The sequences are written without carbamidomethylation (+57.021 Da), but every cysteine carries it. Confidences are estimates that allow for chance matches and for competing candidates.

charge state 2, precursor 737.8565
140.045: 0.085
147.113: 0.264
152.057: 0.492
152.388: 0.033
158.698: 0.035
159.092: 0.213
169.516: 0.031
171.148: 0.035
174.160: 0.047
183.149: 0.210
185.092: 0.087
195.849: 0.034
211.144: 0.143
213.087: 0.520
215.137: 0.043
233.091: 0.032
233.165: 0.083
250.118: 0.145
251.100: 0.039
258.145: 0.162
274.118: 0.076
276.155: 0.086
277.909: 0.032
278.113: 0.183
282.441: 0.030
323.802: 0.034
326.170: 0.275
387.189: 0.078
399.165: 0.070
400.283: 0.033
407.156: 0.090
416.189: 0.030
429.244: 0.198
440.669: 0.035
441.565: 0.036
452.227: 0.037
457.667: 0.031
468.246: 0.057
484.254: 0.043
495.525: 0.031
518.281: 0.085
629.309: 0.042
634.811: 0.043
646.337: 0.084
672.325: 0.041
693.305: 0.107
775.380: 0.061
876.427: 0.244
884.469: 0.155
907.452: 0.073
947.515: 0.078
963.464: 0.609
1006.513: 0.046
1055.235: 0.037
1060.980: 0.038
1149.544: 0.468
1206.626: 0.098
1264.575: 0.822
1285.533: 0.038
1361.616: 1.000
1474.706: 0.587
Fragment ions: 147.113 -> y(1) | 159.092 -> imm W | 183.149 -> a(2) | 185.092 -> int. PD-CO | 211.144 -> b(2) | 213.087 -> int. PD | 258.145 -> y(2)-H2O | 274.118 -> int. WS | 276.155 -> y(2) | 326.170 -> b(3) | 387.189 -> y(3)-H2O | 399.165 -> int. PDW | 518.281 -> y(4) | 629.309 -> y(5)-NH3 | 646.337 -> y(5) | 775.380 -> y(6) | 876.427 -> y(7) | 963.464 -> y(8) | 1149.544 -> y(9) | 1264.575 -> y(10) | 1361.616 -> y(11) | 1474.706 -> p
Interpretation: LPDWSTEQLEEK
Match probability: 0.99
Chemical formula: C65H99N15O24
Error: -0.2 ppm
Backbone bonds with an ion: 10 of 11
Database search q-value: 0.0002
Source protein: RRM domain-containing protein (CELE_W05F2.6, Q9TYT7)
Protein positions: 375-386
Taxon: Caenorhabditis elegans
Measured neutral mass: 1473.698 Da

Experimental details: Derived from Caenorhabditis elegans. The digest was prepared with trypsin. Data acquired on Q Exactive. These are deconvoluted peaks, so an ion of higher charge, the precursor included, can appear at its 1+ m/z.